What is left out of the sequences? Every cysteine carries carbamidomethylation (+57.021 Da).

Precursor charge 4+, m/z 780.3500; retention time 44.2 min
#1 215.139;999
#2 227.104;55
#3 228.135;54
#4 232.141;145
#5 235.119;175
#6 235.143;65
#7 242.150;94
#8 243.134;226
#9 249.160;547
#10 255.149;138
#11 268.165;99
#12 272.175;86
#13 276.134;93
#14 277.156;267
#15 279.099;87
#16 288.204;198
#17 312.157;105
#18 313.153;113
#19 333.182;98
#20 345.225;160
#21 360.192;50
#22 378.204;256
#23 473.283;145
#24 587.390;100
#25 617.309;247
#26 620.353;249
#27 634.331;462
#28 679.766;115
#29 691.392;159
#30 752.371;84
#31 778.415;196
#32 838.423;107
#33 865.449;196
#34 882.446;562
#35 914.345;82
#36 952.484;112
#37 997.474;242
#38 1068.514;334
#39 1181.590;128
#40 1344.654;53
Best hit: LESM(ox)DNCPHEFLQVYDGDSSSAFQLGR 0.90
Formula: C132H196N36O48S2
Precursor error: +8.5 ppm
Backbone bonds with an ion: 9 of 26
Protein: Cubilin (CUBN, O60494)
Protein positions: 521-547
Protein's organism: Homo sapiens
Peaks accounted for: 215.139 [a2+], 232.141 [y2+], 243.134 [b2+], 312.157 [b3-H2O+], 345.225 [y3+], 473.283 [y4+], 620.353 [y5+], 679.766 [b11-H2O++], 691.392 [y6+], 752.371 [internal-PHEFLQ], 778.415 [y7+], 865.449 [y8+], 952.484 [y9+]

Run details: The sample analysed here came from Homo sapiens. Sample conditions: material: urinary exosomes. enzyme=trypsin. Fragmented by HCD.